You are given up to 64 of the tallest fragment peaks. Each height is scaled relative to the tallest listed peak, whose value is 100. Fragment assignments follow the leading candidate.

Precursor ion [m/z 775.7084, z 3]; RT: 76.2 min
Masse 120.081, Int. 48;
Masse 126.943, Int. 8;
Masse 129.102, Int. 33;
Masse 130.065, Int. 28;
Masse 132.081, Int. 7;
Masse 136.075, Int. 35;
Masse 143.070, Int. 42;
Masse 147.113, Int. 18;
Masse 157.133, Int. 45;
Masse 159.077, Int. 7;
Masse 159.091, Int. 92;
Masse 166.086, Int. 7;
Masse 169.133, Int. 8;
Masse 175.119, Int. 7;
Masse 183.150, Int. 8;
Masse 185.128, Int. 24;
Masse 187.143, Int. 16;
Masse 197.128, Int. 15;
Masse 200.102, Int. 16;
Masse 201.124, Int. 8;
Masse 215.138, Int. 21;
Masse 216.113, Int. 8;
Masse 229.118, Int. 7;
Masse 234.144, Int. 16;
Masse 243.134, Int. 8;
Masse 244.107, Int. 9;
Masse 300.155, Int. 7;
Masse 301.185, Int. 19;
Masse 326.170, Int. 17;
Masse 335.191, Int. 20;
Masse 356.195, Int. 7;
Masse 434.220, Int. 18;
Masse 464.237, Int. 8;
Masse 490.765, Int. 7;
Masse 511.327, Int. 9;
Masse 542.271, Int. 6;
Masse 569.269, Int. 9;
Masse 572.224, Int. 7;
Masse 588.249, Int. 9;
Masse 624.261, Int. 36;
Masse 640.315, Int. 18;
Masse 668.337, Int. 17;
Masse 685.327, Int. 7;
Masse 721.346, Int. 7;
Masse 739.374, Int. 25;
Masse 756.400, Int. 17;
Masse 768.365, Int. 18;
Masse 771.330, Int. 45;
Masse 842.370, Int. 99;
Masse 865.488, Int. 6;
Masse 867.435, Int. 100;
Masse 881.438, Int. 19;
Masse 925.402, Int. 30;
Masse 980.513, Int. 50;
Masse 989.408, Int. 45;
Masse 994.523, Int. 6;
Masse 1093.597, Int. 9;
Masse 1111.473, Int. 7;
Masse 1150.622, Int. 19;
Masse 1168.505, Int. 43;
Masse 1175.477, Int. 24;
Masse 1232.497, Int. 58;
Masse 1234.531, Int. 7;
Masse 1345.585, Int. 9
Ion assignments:
b8 867.435
y7 842.370
imm W 159.091
y10 1232.497
b9 980.513
imm F 120.081
y6 771.330
y8 989.408
y10-CH4SO 1168.505
y5 624.261
y1-H2O 129.102
y8-CH4SO 925.402
b7 739.374
y9 1175.477
y3 335.191
b11 1150.622
y1 147.113
b6 668.337
internal-PVE 326.170
y2 234.144
internal-AQ 200.102
b2 197.128
internal-PVEGW 569.269
y11 1345.585
internal-GW 244.107
y9 2+ 588.249
b10 1093.597
internal-GW-CO 216.113
a2 169.133
internal-VE-CO 201.124
y4 464.237
internal-VE 229.118
Sequences that fit:
- VPVEGWAQILGWM(+15.99)AFC(+57.02)ETSK - 0.98
Molecular formula: C106H157N25O30S2
Monoisotopic mass: 2324.0970 Da
Share of listed intensity explained: 68%
Bonds covered: 15 of 19
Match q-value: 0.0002
Neutral mass: 2324.103 Da
Order not shown by the fragments: V1-P2, V3-W6

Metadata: The digesting enzyme was trypsin. Which fragmentation method? HCD.